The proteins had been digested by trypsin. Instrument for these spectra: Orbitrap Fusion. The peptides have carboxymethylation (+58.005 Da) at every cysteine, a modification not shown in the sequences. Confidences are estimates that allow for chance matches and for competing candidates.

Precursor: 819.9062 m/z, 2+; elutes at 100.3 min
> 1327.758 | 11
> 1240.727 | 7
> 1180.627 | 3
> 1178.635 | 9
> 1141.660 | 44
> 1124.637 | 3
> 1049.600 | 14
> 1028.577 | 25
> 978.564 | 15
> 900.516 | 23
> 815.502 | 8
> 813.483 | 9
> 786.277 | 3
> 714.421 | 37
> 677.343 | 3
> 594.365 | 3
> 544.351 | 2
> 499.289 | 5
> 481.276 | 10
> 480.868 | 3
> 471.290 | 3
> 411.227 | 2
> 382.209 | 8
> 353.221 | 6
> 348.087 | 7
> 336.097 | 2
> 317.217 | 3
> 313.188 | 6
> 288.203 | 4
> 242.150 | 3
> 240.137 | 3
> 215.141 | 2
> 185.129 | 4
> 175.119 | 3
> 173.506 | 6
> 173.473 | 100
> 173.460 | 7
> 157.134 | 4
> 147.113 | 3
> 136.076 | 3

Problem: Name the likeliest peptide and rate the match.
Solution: EGCLEAYTGIVQGLK
Estimated confidence: very strong
Not ruled out: n/a

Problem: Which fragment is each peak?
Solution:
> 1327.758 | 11 [?]
> 1240.727 | 7 [?]
> 1180.627 | 3 [?]
> 1178.635 | 9 [y(11)]
> 1141.660 | 44 [?]
> 1124.637 | 3 [?]
> 1049.600 | 14 [y(10)]
> 1028.577 | 25 [?]
> 978.564 | 15 [y(9)]
> 900.516 | 23 [?]
> 815.502 | 8 [y(8)]
> 813.483 | 9 [?]
> 786.277 | 3 [?]
> 714.421 | 37 [?]
> 677.343 | 3 [?]
> 594.365 | 3 [?]
> 544.351 | 2 [y(5)]
> 499.289 | 5 [?]
> 481.276 | 10 [y(9)-NH3++]
> 480.868 | 3 [?]
> 471.290 | 3 [?]
> 411.227 | 2 [?]
> 382.209 | 8 [?]
> 353.221 | 6 [?]
> 348.087 | 7 [b(3)]
> 336.097 | 2 [?]
> 317.217 | 3 [y(3)]
> 313.188 | 6 [?]
> 288.203 | 4 [?]
> 242.150 | 3 [?]
> 240.137 | 3 [?]
> 215.141 | 2 [?]
> 185.129 | 4 [?]
> 175.119 | 3 [?]
> 173.506 | 6 [?]
> 173.473 | 100 [?]
> 173.460 | 7 [?]
> 157.134 | 4 [?]
> 147.113 | 3 [y(1)]
> 136.076 | 3 [Y immonium]
Probably co-isolated: ALQSVLQSVPLSELR, charge 2, m/z 820.47; its peaks: 175.119 is y(1); 185.129 is b(2); 288.203 is y(2); 313.188 is b(3); 499.289 is b(5); 714.421 is y(6); 813.483 is y(7); 900.516 is y(8); 1028.577 is y(9); 1141.660 is y(10); 1240.727 is y(11); 1327.758 is y(12)